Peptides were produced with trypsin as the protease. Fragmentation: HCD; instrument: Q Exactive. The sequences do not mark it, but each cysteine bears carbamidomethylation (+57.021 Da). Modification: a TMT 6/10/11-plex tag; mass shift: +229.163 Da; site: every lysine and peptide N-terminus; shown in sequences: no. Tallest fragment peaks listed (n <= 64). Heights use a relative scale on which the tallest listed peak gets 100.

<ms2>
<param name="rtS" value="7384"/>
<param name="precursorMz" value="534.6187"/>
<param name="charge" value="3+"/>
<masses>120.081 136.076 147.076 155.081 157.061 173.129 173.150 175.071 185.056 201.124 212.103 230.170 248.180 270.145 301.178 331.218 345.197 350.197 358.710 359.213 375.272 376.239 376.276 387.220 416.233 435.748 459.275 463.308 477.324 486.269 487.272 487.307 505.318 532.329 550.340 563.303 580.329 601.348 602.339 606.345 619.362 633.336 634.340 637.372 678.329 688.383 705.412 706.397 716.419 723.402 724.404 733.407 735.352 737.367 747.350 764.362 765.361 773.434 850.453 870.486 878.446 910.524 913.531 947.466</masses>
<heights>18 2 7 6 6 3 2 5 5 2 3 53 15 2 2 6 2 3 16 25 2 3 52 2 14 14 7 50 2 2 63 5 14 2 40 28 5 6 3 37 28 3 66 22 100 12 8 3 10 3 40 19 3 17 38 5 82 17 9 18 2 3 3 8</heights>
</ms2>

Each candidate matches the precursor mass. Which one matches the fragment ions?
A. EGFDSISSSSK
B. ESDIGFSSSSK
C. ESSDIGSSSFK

Chosen: A (EGFDSISSSSK). Ion matches (b and y): 11 for A, 7 for B and 2 for C.

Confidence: 99%
Fragment assignments: immonium F at 120.081; internal SS-CO at 147.076; internal SS-H2O at 157.061; internal SI-CO at 173.129; internal SS at 175.071; internal SI at 201.124; whole tag at 230.170; a1 at 331.218; b1 at 359.213; y1 at 376.276; b2 at 416.233; y2 at 463.308; y3-H2O at 532.329; y3 at 550.340; b3 at 563.303; y4-H2O at 619.362; y4 at 637.372; b4 at 678.329; y5-H2O at 706.397; y5 at 724.404; a5 at 737.367; b5-H2O at 747.350; b5 at 765.361; a6 at 850.453; b6 at 878.446; b7-H2O at 947.466